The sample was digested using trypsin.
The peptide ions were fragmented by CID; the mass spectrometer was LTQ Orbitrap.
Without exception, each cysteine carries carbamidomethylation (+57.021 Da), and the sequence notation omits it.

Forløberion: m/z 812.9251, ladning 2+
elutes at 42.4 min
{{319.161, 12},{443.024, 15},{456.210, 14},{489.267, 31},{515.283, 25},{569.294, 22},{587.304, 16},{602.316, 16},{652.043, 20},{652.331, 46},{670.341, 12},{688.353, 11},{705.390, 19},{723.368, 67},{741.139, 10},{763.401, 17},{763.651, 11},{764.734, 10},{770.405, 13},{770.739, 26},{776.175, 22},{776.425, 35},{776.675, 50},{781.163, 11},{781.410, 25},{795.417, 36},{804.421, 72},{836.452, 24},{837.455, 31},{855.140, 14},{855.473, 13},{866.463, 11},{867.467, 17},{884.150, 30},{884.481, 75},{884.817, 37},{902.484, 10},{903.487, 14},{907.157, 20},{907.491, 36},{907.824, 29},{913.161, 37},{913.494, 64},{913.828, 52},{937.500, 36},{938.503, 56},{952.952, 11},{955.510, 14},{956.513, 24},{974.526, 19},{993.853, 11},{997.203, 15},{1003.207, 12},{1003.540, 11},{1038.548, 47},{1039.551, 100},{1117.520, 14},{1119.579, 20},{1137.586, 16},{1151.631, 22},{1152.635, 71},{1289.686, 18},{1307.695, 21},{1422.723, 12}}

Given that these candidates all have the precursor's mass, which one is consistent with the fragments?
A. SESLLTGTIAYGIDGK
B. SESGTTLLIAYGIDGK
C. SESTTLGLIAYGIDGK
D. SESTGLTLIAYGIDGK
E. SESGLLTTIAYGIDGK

The answer is E. Match counts for b and y ions: 8 for A, 6 for B, 6 for C, 6 for D and 11 for E.

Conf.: near certain
Peak labels:
319.161 → y(3)
489.267 → y(5)
652.331 → y(6)
723.368 → y(7)
836.452 → y(8)
937.500 → y(9)
1038.548 → y(10)
1151.631 → y(11)
587.304 → b(6)
688.353 → b(7)
902.484 → b(9)
456.210 → b(5)-H2O
569.294 → b(6)-H2O
670.341 → b(7)-H2O
884.481 → b(9)-H2O
955.510 → b(10)-H2O